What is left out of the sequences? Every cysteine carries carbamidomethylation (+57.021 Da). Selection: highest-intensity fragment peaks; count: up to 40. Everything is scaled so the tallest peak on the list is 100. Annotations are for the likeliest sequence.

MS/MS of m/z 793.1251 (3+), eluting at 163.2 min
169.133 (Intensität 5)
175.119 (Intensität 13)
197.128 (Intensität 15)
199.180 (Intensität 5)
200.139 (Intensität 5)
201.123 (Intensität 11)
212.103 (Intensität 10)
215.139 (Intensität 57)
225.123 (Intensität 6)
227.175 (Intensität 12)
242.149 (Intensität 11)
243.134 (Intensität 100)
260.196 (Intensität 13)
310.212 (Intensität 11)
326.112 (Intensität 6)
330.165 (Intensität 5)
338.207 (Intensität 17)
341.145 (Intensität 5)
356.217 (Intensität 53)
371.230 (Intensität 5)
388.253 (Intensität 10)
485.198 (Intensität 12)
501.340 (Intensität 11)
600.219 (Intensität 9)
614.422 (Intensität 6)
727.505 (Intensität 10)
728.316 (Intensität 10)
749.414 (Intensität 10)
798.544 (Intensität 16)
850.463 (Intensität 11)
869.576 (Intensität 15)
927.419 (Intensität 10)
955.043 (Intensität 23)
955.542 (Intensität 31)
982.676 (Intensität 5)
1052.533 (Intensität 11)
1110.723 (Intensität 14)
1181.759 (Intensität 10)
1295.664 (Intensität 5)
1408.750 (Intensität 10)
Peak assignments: 260.196 (y2) | 388.253 (y3) | 501.340 (y4) | 614.422 (y5) | 727.505 (y6) | 798.544 (y7) | 869.576 (y8) | 1110.723 (y11) | 1181.759 (y12) | 955.043 (y19^2) | 243.134 (b2) | 356.217 (b3) | 371.230 (y3-NH3) | 225.123 (b2-H2O) | 338.207 (b3-H2O) | 215.139 (a2) | 199.180 (internal-LI-CO) | 200.139 (internal-KA) | 227.175 (internal-LI) | 242.149 (internal-LQ) | 485.198 (internal-PGSQD) | 955.542 (y19^2 13C)
Candidate peptides:
1. ELILPGSQDDKAGALAALLLQLK	99%
Modified residues: none; Theoretical neutral mass: 2376.3628 Da; Bonds covered: 12 of 22; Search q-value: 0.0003; From protein: Pannexin-2 (Panx2, Q6IMP4); Species: Mus musculus; Measured neutral mass: 2376.353 Da

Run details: Derived from Mus musculus. The sample: material: whole brain lysate immunoprecipitate; treatment: control IgG IP; extract: gel plug in-gel tryptic digest. The protease here was trypsin. Mass spectrometer used: Q Exactive Plus.